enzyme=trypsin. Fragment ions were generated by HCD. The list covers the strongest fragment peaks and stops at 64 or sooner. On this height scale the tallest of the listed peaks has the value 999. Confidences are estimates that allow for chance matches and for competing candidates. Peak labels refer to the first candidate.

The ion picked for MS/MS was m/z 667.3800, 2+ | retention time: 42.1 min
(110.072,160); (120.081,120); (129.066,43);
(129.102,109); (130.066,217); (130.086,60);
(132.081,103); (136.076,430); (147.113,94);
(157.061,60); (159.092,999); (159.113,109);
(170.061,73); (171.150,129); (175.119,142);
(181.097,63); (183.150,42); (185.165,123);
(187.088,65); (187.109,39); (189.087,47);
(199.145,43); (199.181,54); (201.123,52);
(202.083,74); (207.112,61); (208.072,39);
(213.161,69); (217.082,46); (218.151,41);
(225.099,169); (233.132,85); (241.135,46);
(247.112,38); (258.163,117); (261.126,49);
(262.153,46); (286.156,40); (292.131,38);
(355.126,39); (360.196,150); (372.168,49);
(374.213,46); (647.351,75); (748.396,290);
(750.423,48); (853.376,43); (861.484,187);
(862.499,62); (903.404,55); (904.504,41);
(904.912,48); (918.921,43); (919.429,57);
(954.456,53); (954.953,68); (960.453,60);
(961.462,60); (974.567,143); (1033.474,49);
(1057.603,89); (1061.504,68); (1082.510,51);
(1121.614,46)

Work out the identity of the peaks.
[(175.12, "y1"), (647.35, "y6"), (748.40, "y7"), (861.48, "y8"), (974.57, "y9"), (1121.61, "y10"), (213.16, "b2"), (360.20, "b3"), (1057.60, "y10-CH4SO"), (185.17, "a2")]

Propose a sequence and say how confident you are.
{"LVM[Oxidation]LLTNSASIR": 0.99}

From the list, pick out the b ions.
b2 and b3.

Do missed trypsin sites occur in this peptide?
No site was missed.

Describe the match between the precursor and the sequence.
theoretical_mz=667.3790; error=+1.4 ppm.